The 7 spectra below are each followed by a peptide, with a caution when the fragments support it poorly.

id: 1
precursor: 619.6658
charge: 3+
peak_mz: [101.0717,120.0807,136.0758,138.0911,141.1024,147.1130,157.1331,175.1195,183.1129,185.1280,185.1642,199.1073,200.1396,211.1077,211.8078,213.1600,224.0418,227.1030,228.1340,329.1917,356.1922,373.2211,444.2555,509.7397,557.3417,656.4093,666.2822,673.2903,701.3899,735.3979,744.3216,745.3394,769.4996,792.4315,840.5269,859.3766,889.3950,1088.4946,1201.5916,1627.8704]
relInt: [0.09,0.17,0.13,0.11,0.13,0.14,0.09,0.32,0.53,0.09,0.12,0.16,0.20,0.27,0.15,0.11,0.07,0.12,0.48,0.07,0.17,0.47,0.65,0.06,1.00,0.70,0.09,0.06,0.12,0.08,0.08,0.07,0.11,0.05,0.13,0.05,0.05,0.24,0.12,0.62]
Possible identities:
  INPESPNIQAIVIAPTR and an aluminium ion in place of three protons (+23.958 Da), position not fixed by the fragments 90%
Protein: DEAD-box ATP-dependent RNA helicase CshA (cshA, P96614)
Position in protein: 65-81
Taxon: Bacillus subtilis
Marked peaks:
- 101.07: imm Q
- 157.13: int(AI-CO)
- 175.12: y1
- 185.13: int(AI)
- 185.16: int(IV-CO)
- 199.11: int(PT)
- 200.14: a2
- 211.11: b2-NH3
- 213.16: int(IV)
- 228.13: b2
- 356.19: y3-NH3
- 373.22: y3
- 444.26: y4
- 557.34: y5
- 656.41: y6
- 769.50: y7
- 840.53: y8
- 889.40: b8
- 1088.49: b10
- 1201.59: b11

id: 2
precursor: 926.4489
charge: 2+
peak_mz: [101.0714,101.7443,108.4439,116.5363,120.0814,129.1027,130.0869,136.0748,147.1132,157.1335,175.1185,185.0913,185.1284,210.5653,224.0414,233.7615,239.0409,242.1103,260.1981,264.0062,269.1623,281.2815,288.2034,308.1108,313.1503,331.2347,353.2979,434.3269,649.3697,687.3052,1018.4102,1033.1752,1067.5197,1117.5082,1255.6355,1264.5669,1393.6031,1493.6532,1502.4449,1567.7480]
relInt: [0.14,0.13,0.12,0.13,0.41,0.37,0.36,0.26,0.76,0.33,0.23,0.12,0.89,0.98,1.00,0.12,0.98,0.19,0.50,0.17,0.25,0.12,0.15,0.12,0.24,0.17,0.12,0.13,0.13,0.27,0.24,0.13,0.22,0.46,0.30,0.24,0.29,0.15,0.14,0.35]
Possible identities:
  E[Methyl]RTGNDAMEVFEQALK 40%
  ER[Methyl]TGNDAMEVFEQALK 25%
  ERTGND[Methyl]AMEVFEQALK 20%
  other 15%
Protein: Small ribosomal subunit protein uS7 (rpsG, P21469)
Position in protein: 52-67
Taxon: Bacillus subtilis
Marked peaks under the best match:
- 101.07: imm Q
- 120.08: imm F
- 129.10: y1-H2O
- 130.09: y1-NH3
- 147.11: y1
- 260.20: y2
- 331.23: y3
- 687.31: b6
- 1117.51: b10
- 1264.57: b11
- 1393.60: b12

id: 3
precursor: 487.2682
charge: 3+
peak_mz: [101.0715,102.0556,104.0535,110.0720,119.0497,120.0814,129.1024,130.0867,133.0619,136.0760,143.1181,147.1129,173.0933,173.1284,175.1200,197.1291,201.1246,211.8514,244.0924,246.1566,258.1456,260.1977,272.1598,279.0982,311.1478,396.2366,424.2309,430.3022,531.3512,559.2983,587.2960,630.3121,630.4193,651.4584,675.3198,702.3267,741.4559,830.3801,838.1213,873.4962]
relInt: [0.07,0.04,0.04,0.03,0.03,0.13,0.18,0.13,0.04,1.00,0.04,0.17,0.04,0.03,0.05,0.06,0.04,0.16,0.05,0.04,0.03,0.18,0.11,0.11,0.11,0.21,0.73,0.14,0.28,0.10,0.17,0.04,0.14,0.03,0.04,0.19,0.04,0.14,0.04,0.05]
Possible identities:
  RN[Ammonia-loss]GLYDQVTGILK 70%
  other 30%
Marked peaks:
- 101.07: imm Q
- 129.10: y1-H2O
- 130.09: y1-NH3
- 136.08: imm Y
- 147.11: y1
- 173.13: int(VT-CO)
- 201.12: int(VT)
- 244.09: int(DQ)
- 258.15: int(VTG)
- 260.20: y2
- 272.16: int(TGI)
- 279.10: int(YD)
- 311.15: b3
- 396.24: a4
- 424.23: b4
- 430.30: y4
- 531.35: y5
- 559.30: a5
- 587.30: b5
- 630.42: y6
- 702.33: b6
- 741.46: y7-NH3
- 830.38: b7
- 873.50: y8

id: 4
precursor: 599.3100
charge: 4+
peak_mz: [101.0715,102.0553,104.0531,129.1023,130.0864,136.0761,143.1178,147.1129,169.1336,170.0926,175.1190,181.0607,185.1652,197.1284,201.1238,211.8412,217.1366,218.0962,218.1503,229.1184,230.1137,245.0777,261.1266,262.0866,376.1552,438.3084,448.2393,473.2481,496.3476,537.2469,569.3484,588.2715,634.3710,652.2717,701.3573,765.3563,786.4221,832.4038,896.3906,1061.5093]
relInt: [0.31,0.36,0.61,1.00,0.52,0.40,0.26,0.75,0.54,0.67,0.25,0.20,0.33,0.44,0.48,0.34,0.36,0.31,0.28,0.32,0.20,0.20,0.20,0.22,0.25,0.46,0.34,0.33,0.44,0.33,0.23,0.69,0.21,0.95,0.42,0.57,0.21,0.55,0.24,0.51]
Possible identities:
  KC[+71.0371]NALGKPVITATQMLDSM[+15.9949]QR as its M+2 isotope 90%
Protein: Pyruvate kinase (pyk, P80885)
Position in protein: 266-286
Taxon: Bacillus subtilis
Marked peaks:
- 101.07: imm Q
- 104.05: imm M
- 175.12: y1
- 438.31: int(KPVI)
- 473.25: y4-CH4SO
- 537.25: y4
- 588.27: y5-CH4SO
- 634.37: b12(2+)
- 652.27: y5
- 701.36: y6-CH4SO
- 765.36: y6
- 786.42: b7
- 832.40: y7-CH4SO
- 896.39: y7
- 1061.51: y9-CH4SO

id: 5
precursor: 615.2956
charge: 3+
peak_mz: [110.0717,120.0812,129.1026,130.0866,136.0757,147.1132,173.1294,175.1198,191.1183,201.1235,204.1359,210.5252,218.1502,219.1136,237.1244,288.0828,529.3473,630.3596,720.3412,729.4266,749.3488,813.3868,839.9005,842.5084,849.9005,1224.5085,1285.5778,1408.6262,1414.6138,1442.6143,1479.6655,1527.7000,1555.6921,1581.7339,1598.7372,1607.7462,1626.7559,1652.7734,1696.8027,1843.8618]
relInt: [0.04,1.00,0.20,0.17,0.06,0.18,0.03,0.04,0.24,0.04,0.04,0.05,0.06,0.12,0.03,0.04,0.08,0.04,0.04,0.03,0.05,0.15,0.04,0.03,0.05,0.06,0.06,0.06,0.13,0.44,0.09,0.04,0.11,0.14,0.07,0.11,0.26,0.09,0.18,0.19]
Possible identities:
  FASVC[Propionamide]VNPTWVELAAK with a calcium ion in place of two protons (+37.947 Da); the site is not settled 40%
  other 60%
Marked peaks:
- 120.08: imm F
- 129.10: y1-H2O
- 130.09: y1-NH3
- 147.11: y1
- 191.12: a2
- 201.12: y2-NH3
- 218.15: y2
- 219.11: b2
- 720.34: y12(2+)
- 813.39: y14(2+)
- 839.90: y15-H2O(2+)
- 1414.61: a12
- 1442.61: b12
- 1527.70: a13
- 1555.69: b13
- 1598.74: a14
- 1607.75: y14-H2O
- 1626.76: b14
- 1696.80: y15

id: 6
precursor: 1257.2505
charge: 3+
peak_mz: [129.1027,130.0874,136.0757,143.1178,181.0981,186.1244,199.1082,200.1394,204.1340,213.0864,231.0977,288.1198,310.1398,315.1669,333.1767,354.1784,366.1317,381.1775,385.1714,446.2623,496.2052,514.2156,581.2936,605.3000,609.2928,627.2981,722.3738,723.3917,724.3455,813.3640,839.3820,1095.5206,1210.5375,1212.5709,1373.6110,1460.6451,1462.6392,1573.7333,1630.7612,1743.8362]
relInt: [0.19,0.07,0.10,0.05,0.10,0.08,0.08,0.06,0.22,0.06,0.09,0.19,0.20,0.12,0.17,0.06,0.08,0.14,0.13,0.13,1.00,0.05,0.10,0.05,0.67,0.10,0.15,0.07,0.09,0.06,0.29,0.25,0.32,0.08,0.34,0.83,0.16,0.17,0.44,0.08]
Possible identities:
  EPTADLLDEKPQQSDETELGISYDE[Methyl]IDDYLEGK 35%
  other 65%
Marked peaks:
- 129.10: y1-H2O
- 130.09: y1-NH3
- 136.08: imm Y
- 186.12: y2-H2O
- 199.11: a2
- 204.13: y2
- 213.09: int(ET-H2O)
- 231.10: int(ET)
- 288.12: int(TAD)
- 310.14: b3-H2O
- 315.17: y3-H2O
- 333.18: y3
- 354.18: int(PQQ)
- 366.13: int(SYD)
- 381.18: b4-H2O
- 385.17: int(PTAD)
- 446.26: y4
- 496.21: b5-H2O
- 514.22: b5
- 605.30: b11(2+)
- 609.29: b6-H2O
- 627.30: b6
- 722.37: b7-H2O
- 724.35: y6
- 839.38: y7
- 1095.52: y9
- 1210.54: y10
- 1373.61: y11
- 1460.65: y12
- 1573.73: y13
- 1630.76: y14
- 1743.84: y15

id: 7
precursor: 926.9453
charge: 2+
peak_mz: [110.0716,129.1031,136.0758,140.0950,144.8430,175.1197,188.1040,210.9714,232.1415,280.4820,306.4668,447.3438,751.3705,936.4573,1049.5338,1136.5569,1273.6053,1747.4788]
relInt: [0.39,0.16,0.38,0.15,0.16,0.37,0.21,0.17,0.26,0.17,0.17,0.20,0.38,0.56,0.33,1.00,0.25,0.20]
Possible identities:
  YSTDLHSLGQYVQEGR 90%
PTMs: none
Formula: C80H121N23O28
Theoretical neutral mass: 1851.8751 Da
Precursor error: +0.5 ppm
Protein: Glucose-6-phosphate isomerase (pgi, P80860)
Position in protein: 306-321
Taxon: Bacillus subtilis
Marked peaks:
- 110.07: imm H
- 136.08: imm Y
- 175.12: y1
- 232.14: y2
- 751.37: y6
- 936.46: y8
- 1049.53: y9
- 1136.56: y10
- 1273.61: y11

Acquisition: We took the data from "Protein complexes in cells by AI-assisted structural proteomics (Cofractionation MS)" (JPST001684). Species: Bacillus subtilis subsp. subtilis str. 168. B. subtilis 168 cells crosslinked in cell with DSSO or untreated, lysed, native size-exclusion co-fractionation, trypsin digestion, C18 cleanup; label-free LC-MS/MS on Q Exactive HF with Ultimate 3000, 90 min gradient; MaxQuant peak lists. Protease: trypsin.